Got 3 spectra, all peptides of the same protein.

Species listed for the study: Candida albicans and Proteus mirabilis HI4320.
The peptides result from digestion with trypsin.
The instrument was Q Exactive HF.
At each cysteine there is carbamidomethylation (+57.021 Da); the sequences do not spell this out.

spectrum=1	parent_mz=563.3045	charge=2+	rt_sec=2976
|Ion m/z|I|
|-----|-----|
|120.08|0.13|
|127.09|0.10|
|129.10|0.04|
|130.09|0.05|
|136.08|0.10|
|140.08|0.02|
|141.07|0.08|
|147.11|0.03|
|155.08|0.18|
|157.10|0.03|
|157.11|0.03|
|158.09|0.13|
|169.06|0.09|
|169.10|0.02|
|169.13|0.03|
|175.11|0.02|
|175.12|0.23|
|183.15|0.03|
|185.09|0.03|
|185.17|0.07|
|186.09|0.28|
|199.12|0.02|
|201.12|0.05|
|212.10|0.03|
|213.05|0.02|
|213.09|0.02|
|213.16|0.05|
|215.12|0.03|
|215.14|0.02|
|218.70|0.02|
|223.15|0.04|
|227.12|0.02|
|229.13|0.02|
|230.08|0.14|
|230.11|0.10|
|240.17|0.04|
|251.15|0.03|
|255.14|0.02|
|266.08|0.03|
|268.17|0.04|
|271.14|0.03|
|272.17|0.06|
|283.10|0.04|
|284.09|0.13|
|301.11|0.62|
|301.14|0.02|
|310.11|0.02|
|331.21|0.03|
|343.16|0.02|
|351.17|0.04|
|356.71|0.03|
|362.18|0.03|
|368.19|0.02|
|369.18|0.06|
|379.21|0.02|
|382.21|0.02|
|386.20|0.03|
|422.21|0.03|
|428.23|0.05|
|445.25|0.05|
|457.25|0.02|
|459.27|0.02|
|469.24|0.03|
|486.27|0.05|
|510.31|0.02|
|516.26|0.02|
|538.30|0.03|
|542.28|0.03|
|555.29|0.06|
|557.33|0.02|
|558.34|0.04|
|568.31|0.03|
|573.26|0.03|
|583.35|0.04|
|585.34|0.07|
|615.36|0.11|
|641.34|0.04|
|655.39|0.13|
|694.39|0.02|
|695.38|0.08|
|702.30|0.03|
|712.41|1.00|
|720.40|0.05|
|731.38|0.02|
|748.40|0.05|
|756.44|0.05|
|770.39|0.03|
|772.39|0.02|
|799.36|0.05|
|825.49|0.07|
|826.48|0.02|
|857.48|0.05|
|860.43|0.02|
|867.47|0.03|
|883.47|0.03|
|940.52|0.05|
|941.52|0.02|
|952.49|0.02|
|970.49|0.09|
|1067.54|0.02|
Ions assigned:
int. PG-CO 127.09
int. GV-CO 129.10
int. PG 155.08
int. GV 157.10
y1-H2O 157.11
a2 158.09
b2-NH3 169.06
y1 175.12
b2 186.09
int. ND 230.08
int. LPG 268.17
int. NGV 271.14
b3-H2O 283.10
b3-NH3 284.09
b3 301.11
y3 331.21
int. NDL 343.16
y7 2+ 356.71
int. PGIN 382.21
y4-NH3 428.23
y4 445.25
y5 558.34
y6 615.36
y7-NH3 695.38
y7 712.41
y8 825.49
y9 940.52
Top candidate: ANDLPGINGVR (99%)

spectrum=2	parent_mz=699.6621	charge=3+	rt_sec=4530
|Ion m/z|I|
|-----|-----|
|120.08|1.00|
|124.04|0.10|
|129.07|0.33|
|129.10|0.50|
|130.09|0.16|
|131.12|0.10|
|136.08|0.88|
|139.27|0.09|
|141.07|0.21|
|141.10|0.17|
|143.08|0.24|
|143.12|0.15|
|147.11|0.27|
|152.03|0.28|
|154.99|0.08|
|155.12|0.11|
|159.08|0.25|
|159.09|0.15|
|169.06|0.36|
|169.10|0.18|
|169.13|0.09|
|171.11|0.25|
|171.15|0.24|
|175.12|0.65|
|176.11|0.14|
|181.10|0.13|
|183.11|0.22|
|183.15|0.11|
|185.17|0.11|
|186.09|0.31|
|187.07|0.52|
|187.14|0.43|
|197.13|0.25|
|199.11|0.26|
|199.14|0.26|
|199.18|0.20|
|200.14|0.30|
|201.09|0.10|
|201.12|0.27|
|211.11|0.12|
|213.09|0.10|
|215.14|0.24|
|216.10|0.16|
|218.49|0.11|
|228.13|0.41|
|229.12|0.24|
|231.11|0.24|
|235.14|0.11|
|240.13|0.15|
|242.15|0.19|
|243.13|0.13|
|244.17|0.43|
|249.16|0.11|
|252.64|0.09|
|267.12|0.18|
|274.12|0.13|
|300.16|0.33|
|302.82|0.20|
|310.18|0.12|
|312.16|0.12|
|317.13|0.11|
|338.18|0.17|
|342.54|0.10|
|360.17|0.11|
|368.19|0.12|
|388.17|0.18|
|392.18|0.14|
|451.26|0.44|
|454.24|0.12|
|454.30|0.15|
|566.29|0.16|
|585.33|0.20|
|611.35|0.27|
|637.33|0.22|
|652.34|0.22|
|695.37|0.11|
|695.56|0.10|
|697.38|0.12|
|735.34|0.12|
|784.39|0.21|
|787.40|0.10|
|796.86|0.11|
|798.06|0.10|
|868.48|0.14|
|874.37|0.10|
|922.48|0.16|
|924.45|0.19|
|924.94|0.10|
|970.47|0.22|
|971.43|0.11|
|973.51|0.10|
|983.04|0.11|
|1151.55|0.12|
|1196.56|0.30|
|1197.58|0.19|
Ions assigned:
imm F 120.08
imm Y 136.08
b2-NH3 169.06
y1 175.12
b2 186.09
int. ADI 300.16
y2 338.18
int. DIY 392.18
y3 451.26
y4 566.29
y5 637.33
y6 784.39
y8 970.47
y10 1196.56
Top candidate: GQPTVM[+15.9949]RDPEGEFADIYR (99%)

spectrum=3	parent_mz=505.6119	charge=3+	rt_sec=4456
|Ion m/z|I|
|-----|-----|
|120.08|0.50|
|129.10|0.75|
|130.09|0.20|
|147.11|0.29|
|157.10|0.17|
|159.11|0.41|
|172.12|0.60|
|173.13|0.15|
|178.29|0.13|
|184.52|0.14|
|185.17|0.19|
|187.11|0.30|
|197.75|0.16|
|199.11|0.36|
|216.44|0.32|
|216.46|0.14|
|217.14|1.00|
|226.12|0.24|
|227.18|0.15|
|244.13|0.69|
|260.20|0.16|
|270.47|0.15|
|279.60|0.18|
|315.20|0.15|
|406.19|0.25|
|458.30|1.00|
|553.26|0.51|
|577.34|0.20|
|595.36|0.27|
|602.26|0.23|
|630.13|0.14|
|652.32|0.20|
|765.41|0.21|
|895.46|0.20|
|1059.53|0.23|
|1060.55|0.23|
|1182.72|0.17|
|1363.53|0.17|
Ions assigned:
imm F 120.08
y1-H2O 129.10
y1-NH3 130.09
y1 147.11
a2 159.11
b2 187.11
b3-H2O 226.12
b3 244.13
y2 260.20
y4 458.30
y5-H2O 577.34
y5 595.36
Top candidate: VSGVLSTFEHPTLK (99%)

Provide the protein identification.
Iron-sulfur cluster carrier protein (PMI0648, B4ESY7, Proteus mirabilis).

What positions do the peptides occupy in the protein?
VSGVLSTFEHPTLK (18-31), ANDLPGINGVR (98-108), GQPTVMRDPEGEFADIYR (327-344).

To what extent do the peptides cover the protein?
Sequence coverage: 43/370 residues, 12%.